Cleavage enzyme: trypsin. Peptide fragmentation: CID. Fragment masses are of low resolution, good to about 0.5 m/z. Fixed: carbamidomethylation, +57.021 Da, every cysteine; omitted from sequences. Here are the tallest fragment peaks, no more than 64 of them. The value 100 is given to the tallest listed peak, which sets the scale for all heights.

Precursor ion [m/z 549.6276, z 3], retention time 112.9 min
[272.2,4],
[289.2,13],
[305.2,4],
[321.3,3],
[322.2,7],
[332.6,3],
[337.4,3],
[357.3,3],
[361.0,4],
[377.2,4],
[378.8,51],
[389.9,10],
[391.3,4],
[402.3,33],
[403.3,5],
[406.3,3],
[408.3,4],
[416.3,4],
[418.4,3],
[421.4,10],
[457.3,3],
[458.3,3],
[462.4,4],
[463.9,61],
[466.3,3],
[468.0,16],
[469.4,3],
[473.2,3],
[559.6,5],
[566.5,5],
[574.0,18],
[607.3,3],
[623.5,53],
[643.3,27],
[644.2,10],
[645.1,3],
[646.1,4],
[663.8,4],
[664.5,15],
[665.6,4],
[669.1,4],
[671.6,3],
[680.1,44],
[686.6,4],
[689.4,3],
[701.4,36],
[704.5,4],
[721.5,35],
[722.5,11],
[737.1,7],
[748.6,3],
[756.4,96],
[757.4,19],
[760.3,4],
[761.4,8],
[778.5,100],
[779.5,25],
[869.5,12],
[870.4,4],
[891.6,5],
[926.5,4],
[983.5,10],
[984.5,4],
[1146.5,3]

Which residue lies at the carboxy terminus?
Arginine [R].

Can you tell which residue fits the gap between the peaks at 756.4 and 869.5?
The observed gap, 113.1, agrees with the residue mass of leucine or isoleucine (L/I), 113.1.

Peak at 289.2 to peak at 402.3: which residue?
Spacing 113.1 -> leucine or isoleucine (L/I), residue mass 113.1.

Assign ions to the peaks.
y2+ +NR (289.2) | y3+ +L (402.3) | y5+ +YV (664.5) | y6+ +G (721.5) | y7+ +G (778.5) | y7++ (389.9) | y8+ +I (891.6) | b3+ +HYD (416.3) | b5+ +VQ (643.3) | b5++ (322.2) | b6+ +L (756.4) | b6++ (378.8) | b7+ +I (869.5) | b8+ +G (926.5) | b8++ (463.9) | b9+ +G (983.5) | b10++ +Y (574.0) | b11++ +V (623.5) | b12++ +L (680.1) | b13++ +N (737.1) | y2-NH3+ (272.2) | y6-NH3+ (704.5) | y7-NH3+ (761.4) | y3+ M+1 (403.3) | b5+ M+1 (644.2) | y5+ M+1 (665.6) | y6+ M+1 (722.5) | b6+ M+1 (757.4) | y7+ M+1 (779.5) | b7+ M+1 (870.4) | b9+ M+1 (984.5)

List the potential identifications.
HYDVQLIGGYVLNR
Estimated confidence: 99%

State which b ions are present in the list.
b3, b5, b6, b7, b8, b9, b10, b11, b12 and b13.